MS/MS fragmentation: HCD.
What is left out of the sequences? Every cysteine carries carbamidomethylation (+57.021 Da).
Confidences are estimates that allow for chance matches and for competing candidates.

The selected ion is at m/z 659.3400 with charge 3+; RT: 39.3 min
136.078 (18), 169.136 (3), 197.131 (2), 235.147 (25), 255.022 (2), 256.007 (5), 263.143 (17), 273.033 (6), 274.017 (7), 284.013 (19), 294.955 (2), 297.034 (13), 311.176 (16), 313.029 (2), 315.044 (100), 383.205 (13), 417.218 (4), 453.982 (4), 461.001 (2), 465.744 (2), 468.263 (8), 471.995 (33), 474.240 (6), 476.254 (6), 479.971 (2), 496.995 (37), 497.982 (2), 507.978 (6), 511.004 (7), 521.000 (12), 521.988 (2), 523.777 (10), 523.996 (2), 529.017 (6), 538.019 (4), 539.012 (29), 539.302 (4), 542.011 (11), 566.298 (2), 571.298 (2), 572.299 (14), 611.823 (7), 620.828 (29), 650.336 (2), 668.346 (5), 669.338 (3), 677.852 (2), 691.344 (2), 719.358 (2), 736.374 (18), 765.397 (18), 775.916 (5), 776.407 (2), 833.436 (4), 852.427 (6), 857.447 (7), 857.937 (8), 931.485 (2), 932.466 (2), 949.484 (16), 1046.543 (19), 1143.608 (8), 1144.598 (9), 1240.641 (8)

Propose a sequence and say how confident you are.
YVYPVNPPPPSPEAPSHK
Confidence in the match: 99%

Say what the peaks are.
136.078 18 imm(Y)
169.136 3 unknown
197.131 2 unknown
235.147 25 a2
255.022 2 unknown
256.007 5 unknown
263.143 17 b2
273.033 6 unknown
274.017 7 unknown
284.013 19 unknown
294.955 2 unknown
297.034 13 unknown
311.176 16 int(PVN)
313.029 2 unknown
315.044 100 unknown
383.205 13 y7^2+
417.218 4 unknown
453.982 4 unknown
461.001 2 unknown
465.744 2 unknown
468.263 8 y4
471.995 33 unknown
474.240 6 int(YPVN)
476.254 6 int(PPPPS)
479.971 2 unknown
496.995 37 unknown
497.982 2 unknown
507.978 6 unknown
511.004 7 unknown
521.000 12 unknown
521.988 2 unknown
523.777 10 y10^2+
523.996 2 unknown
529.017 6 unknown
538.019 4 unknown
539.012 29 unknown
539.302 4 y5
542.011 11 unknown
566.298 2 unknown
571.298 2 unknown
572.299 14 y11^2+
611.823 7 y12-18^2+
620.828 29 y12^2+
650.336 2 y6-18
668.346 5 y6
669.338 3 y13-17^2+
677.852 2 y13^2+
691.344 2 unknown
719.358 2 b6-17
736.374 18 b6
765.397 18 y7
775.916 5 y15^2+
776.407 2 unknown
833.436 4 b7
852.427 6 y8
857.447 7 y16^2+
857.937 8 unknown
931.485 2 y9-18
932.466 2 y9-17
949.484 16 y9
1046.543 19 y10
1143.608 8 y11
1144.598 9 unknown
1240.641 8 y12